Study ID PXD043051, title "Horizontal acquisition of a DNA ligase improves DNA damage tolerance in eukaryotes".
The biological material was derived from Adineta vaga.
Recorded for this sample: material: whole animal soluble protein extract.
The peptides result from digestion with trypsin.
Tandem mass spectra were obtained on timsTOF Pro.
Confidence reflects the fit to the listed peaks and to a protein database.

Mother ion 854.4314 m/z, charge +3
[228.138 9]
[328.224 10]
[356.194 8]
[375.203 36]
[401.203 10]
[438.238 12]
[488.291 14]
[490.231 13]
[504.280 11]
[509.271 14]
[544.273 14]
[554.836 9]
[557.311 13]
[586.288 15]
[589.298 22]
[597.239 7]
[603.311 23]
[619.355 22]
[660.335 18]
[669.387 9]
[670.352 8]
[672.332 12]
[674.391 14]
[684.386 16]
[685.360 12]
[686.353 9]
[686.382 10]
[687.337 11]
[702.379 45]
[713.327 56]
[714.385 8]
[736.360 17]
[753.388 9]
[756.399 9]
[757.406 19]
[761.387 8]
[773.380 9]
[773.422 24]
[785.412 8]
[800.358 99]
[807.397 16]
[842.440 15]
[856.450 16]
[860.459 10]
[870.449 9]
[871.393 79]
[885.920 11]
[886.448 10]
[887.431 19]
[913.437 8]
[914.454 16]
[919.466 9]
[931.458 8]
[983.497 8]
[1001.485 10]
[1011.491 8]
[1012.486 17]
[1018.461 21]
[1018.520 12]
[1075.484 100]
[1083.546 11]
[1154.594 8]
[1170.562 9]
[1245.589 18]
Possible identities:
1. LNFIDVATGSLGQGLGFASGM[Oxidation]AYAGK: 0.99
Molecular formula: C114H177N29O36S | Intensity explained: 64% | Bond coverage: 16 of 25 | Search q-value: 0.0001 | Observed mass: 2560.272 Da
Interpreted peaks: {"228.138": "b2", "356.194": "internal LGQG", "375.203": "b3", "438.238": "y4", "488.291": "b4", "490.231": "internal NFID", "509.271": "y5", "586.288": "b5-NH3", "603.311": "b5", "685.360": "b6-NH3", "687.337": "y14²⁺", "702.379": "b6", "713.327": "y7", "736.360": "y8-CH4SO", "756.399": "b7-NH3", "773.422": "b7", "800.358": "y8", "807.397": "y17-NH3²⁺", "856.450": "b8-H2O", "871.393": "y9", "885.920": "y19-H2O²⁺", "914.454": "b9-NH3", "1001.485": "b10-NH3", "1011.491": "y11-CH4SO", "1018.461": "y10", "1018.520": "b10", "1075.484": "y11", "1170.562": "y12-H2O", "1245.589": "y13"}